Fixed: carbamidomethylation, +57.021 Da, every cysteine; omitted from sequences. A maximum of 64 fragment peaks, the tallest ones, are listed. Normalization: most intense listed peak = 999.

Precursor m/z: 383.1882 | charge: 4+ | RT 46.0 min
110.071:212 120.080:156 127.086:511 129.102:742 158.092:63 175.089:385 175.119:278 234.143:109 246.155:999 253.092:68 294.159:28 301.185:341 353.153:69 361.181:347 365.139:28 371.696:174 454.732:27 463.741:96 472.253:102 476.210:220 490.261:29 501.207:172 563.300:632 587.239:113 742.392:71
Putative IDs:
#1 LKTFHDPSQDDAR | 99%
Modified residues: none; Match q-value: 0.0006; Organism: Pseudomonas putida; Measured neutral mass: 1528.724 Da
Fragment ions: y1 (175.119) | y2 (246.155) | y3 (361.181) | y4 (476.210) | b6 (742.392) | b6^2+ (371.696) | b8^2+ (463.741) | y1-NH3 (158.092) | y5-NH3 (587.239) | b8-H2O^2+ (454.732) | int. HD (253.092) | int. TFHD (501.207) | imm(H) (110.071) | imm(F) (120.080)

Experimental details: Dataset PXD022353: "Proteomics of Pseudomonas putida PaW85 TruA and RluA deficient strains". The sample material stems from Pseudomonas putida KT2440. Sample conditions: strain: PaW85 (KT2440 isogenic); material: whole cells; genotype: rluA deletion; medium: M9 glucose + casamino acids; time: mid-log phase. Peptides were produced with trypsin as the protease. Note that the instrument was LTQ Orbitrap XL.